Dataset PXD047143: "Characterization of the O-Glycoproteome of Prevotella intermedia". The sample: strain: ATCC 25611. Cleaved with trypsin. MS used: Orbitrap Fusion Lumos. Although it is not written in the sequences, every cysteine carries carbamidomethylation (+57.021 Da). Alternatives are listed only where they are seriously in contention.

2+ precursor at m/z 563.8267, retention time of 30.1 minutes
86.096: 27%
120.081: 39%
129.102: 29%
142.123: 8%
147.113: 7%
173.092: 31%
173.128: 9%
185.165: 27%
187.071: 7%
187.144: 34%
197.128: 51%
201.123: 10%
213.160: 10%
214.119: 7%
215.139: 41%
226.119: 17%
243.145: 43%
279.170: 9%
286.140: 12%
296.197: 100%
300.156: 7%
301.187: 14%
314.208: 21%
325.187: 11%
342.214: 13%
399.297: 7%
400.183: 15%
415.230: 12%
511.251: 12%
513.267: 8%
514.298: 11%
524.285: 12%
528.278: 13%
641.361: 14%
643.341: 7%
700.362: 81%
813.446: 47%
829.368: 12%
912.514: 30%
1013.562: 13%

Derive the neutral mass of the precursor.
Multiplying (m/z − 1.00728) by 2 gives a neutral mass of 1125.639 Da.

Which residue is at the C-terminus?
G, glycine.

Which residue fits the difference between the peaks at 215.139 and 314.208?
Gap of 99.069 observed, consistent with residue mass 99.068 for valine (V).

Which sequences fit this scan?
ITVIGEVNKPG
Estimated confidence: 0.99
Not ruled out: -

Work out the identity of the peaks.
y2+ (173.092), y3+ (301.187), y4+ (415.230), y5+ (514.298), y6+ (643.341), y7+ (700.362), y8+ (813.446), y9+ (912.514), y10+ (1013.562), b2+ (215.139), b3+ (314.208), b2-H2O+ (197.128), b3-H2O+ (296.197), a2+ (187.144), internal TV-CO (173.128), internal VI-CO (185.165), internal GE (187.071), internal TV (201.123), internal VI (213.160), internal VN (214.119), internal NK (243.145), internal GEV (286.140), internal IGE (300.156), internal VNK (342.214), internal GEVN (400.183), immonium L/I (86.096)

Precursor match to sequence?
The error is -0.5 ppm, given a calculated m/z of 563.8270.

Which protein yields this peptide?
Sugar transporter (CTM59_00725, A0A2M8TL88), residues 141 to 151; number of other genes with the same peptide: 6.